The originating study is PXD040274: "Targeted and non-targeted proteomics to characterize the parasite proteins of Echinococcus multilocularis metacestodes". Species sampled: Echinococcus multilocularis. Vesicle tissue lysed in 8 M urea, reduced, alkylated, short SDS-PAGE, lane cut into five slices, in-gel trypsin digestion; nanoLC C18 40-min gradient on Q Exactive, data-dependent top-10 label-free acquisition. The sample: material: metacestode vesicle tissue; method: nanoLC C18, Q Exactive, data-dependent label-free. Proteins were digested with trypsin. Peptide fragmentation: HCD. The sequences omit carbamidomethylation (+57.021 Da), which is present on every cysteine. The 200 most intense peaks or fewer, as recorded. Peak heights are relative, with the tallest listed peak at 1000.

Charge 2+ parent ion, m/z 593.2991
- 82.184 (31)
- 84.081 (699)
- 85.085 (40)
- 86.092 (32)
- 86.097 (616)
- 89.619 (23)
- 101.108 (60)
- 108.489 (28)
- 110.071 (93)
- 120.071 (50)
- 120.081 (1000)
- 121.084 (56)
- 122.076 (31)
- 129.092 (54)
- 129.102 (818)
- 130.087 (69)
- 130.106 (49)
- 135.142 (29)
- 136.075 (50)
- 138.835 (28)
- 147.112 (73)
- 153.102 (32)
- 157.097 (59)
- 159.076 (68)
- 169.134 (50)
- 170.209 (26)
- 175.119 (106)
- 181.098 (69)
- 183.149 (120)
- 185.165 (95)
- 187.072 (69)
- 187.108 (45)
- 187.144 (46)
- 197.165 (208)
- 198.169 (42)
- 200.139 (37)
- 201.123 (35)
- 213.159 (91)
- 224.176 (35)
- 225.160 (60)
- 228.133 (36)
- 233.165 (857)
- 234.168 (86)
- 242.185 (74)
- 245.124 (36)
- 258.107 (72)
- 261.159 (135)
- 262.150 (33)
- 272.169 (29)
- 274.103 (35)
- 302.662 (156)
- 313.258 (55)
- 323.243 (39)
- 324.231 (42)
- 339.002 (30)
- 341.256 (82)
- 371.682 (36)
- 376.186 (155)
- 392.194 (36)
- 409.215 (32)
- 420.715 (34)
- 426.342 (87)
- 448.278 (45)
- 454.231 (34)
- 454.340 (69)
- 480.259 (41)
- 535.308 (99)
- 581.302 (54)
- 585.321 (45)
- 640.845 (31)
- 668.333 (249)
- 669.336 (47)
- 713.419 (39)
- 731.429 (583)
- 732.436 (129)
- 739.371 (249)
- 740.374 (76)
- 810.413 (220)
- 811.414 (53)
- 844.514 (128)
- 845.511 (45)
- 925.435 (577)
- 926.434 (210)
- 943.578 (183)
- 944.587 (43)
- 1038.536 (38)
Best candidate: FIDAASTAFSR, high
Molecular formula: C53H80N14O17
Calculated mass: 1184.5826 Da
Precursor mass error: +0.9 ppm
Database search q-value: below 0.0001
Organism: Echinococcus multilocularis
Observed mass: 1184.584 Da
Labelled peaks:
| m/z | ion |
|---|---|
| 175.119 | y1 |
| 262.150 | y2 |
| 409.215 | y3 |
| 480.259 | y4 |
| 581.302 | y5 |
| 668.333 | y6 |
| 739.371 | y7 |
| 810.413 | y8 |
| 925.435 | y9 |
| 261.159 | b2 |
| 376.186 | b3 |
| 245.124 | y2-NH3 |
| 392.194 | y3-NH3 |
| 233.165 | a2 |
| 159.076 | internal AS |
| 187.072 | internal DA |
| 258.107 | internal DAA |
| 86.097 | imm. L/I |
| 120.081 | imm. F |
| 121.084 | imm. F isotope |
| 234.168 | a2 isotope |
| 669.336 | y6 isotope |
| 740.374 | y7 isotope |
| 811.414 | y8 isotope |
| 926.434 | y9 isotope |